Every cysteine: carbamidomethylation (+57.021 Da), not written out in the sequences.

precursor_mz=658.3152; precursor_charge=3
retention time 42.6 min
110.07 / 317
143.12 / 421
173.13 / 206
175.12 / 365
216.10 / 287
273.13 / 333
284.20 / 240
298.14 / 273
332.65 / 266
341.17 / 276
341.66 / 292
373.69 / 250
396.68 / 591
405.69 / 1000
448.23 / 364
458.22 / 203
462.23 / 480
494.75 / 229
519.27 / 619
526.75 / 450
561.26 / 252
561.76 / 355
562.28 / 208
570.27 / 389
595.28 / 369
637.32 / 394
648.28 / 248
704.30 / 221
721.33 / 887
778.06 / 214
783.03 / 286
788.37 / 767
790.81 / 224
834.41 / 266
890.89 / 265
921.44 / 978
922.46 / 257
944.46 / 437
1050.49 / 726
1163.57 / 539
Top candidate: RGPM(ox)HSQLESLSDSWAR
Reliability: almost certain, 99%
Share of listed intensity explained: 65% | Cleavages seen: 10 of 16 | Protein: Probable E3 ubiquitin-protein ligase HERC1 (HERC1, Q15751) | Protein's organism: Homo sapiens | Measured neutral mass: 1971.924 Da | Residues whose order the peaks leave open: R1-M4, S12-D13, S14-A16
Fragment matches:
m/z 175.12: y1
m/z 519.27: y4
m/z 721.33: y6
m/z 834.41: y7
m/z 921.44: y8
m/z 1050.49: y9
m/z 1163.57: y10
m/z 458.22: b4
m/z 595.28: b5
m/z 298.14: b5^2+
m/z 341.66: b6^2+
m/z 405.69: b7^2+
m/z 462.23: b8^2+
m/z 526.75: b9^2+
m/z 570.27: b10^2+
m/z 704.30: y6-NH3
m/z 637.32: y11-H2O^2+
m/z 332.65: b6-H2O^2+
m/z 396.68: b7-H2O^2+
m/z 561.26: b10-H2O^2+
m/z 216.10: int(SQ)
m/z 110.07: immonium H

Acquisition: Species sampled: Homo sapiens. Proteolytic enzyme: trypsin. MS instrument: Orbitrap Fusion Lumos.